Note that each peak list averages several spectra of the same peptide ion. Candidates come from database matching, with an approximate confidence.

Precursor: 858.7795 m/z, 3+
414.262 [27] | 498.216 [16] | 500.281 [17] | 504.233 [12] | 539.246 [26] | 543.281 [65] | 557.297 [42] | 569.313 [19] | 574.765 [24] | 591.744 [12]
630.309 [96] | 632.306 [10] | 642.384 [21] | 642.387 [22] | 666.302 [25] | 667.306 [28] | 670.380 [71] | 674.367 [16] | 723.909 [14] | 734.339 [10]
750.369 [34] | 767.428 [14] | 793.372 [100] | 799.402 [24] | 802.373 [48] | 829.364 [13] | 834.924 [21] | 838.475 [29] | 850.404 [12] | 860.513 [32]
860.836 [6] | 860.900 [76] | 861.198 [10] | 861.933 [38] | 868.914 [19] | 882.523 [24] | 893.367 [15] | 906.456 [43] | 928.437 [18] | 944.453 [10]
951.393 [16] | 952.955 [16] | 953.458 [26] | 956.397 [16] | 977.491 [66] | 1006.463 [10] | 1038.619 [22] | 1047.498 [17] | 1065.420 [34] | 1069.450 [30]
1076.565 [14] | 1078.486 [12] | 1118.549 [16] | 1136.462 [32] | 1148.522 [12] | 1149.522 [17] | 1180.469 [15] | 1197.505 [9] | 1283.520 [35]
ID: IIWSGLPAPDGLDYVAIYSPPSSR, probability 90%
Elemental formula: C120H180N28O35
Explained intensity: 42%
Backbone bonds with an ion: 11 of 23
Labelled peaks: 543.281: y5; 630.309: y6; 793.372: y7; 906.456: y8; 977.491: y9; 1076.565: y10; 868.914: y16^2+; 952.955: y18^2+; 500.281: b4; 557.297: b5; 670.380: b6; 767.428: b7; 838.475: b8; 944.453: y18-17^2+; 642.387: a6; 498.216: PDGLD internal; 953.458: y18^2+ isotope

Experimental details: Biological source: Zea mays. The method of fragmentation was CID.